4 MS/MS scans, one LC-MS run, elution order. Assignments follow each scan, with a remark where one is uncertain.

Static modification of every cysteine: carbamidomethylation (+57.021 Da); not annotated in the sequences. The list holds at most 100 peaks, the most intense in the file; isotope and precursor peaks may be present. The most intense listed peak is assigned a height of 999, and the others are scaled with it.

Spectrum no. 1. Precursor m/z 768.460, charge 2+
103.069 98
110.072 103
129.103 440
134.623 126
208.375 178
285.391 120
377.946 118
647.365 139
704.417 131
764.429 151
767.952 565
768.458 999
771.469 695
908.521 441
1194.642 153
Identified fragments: 768.458 precursor 2+ iso1, 771.469 y7, 767.952 precursor 2+, 908.521 y8, 1194.642 y11, 764.429 b7, 647.365 y12 2+, 110.072 immonium H
Call: KLVGTQHPLLTTAR as its M+1 isotope
Confidence: very likely, 90%
Residues the ladder does not order: K1-L2, G4-Q6, P8-R14

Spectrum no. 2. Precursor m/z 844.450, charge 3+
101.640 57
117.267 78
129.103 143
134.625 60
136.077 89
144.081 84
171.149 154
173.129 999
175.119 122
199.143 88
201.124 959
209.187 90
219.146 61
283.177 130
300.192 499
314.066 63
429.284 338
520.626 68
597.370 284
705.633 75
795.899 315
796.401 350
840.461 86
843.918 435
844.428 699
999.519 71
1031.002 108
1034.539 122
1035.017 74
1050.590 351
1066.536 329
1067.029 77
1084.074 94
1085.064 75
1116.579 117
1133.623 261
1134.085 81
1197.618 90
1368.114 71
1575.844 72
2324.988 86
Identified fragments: 173.129 a2, 201.124 b2, 300.192 b3, 1050.590 y10, 429.284 y4, 1066.536 y19 2+, 597.370 y6, 1133.623 y11-CH4SO, 171.149 int(VV-CO), 129.103 y1-H2O, 283.177 int(PGK), 1034.539 y19-CH4SO 2+, 1031.002 y18 2+, 1197.618 y11, 136.077 immonium Y, 199.143 int(VV), 840.461 y8, 1067.029 y19 2+ iso1
Call: SIVVANYEESIKM(+15.99)PINEPAPGKK as its M+1 isotope
Confidence: very likely, 90%
Residues the ladder does not order: S1-I2, N6-K12, P14-I15, N16-E17, P18-A19, P20-K23

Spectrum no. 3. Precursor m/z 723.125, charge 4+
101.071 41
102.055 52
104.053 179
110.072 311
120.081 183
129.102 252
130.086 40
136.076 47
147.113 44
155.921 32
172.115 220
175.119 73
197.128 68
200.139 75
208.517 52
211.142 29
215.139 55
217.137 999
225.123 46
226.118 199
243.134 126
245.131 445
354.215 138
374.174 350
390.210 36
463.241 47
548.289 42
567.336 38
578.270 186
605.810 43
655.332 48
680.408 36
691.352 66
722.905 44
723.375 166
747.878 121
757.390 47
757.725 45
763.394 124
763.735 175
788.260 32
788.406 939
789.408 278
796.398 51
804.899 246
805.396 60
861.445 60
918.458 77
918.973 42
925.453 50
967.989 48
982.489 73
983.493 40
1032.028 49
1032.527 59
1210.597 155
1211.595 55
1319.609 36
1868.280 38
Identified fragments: 217.137 a2, 788.406 y8, 245.131 b2, 374.174 b3, 110.072 immonium H, 789.408 y8 iso1, 804.899 y17 2+, 226.118 int(PQ), 578.270 y6, 104.053 immonium M, 763.735 y23 3+ iso1, 1210.597 y12, 354.215 int(PQK), 243.134 int(LE), 763.394 y23 3+, 747.878 y16 2+, 918.458 y19 2+, 982.489 y10, 175.119 y1, 691.352 y7, 805.396 y17 2+ iso1, 861.445 y18 2+, 1032.527 y21 2+ iso1, 1211.595 y12 iso1, 215.139 int(LE-CO), 102.055 immonium E, 796.398 y17-NH3 2+, 925.453 y9, 1032.028 y21 2+, 967.989 y20 2+, 655.332 y13 2+, 463.241 y9 2+, 225.123 int(LE-H2O), 605.810 y12 2+, 548.289 y11 2+, 101.071 immonium Q, 983.493 y10 iso1, 680.408 int(PQKVNI), 390.210 y4, 211.142 int(PI)
Call: MLEIDPQKVNINGGAVS(+27.99)LGHPIGMSGAR
Confidence: very likely, 90%
Residues the ladder does not order: M1-L2, I4-D5, P6-Q7, G13-A15, G23-M24, S25-A27

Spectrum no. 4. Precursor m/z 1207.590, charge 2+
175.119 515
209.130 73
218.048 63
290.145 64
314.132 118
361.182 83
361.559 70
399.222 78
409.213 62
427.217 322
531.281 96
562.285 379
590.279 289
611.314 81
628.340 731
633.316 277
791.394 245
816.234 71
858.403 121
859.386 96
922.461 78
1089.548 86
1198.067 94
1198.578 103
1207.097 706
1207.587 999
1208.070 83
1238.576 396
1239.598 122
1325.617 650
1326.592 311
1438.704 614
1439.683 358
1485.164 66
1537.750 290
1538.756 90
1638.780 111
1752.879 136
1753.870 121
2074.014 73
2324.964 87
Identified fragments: 1207.587 precursor 2+, 628.340 y6, 175.119 y1, 562.285 b4, 590.279 y11-H2O 2+, 633.316 b5, 791.394 y7, 531.281 y5, 361.182 y3, 611.314 y6-NH3, 399.222 b3, 290.145 y2
Call: (+42.01)-KDLYANNVLSGGTTM(+15.99)YPGIADR
Confidence: long shot, 30%

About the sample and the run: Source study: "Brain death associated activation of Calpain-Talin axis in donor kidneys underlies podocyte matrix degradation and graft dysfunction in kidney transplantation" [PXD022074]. Sample: Homo sapiens. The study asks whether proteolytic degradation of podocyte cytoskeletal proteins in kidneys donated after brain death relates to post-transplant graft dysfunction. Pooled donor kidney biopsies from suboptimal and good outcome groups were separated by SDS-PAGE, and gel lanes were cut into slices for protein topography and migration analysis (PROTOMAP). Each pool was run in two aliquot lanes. Conditions of this sample: run type: fraction series; material: kidney cortex biopsy, pooled; fraction: gel slice 15. The protease here was trypsin. Acquisition instrument: Q Exactive HF.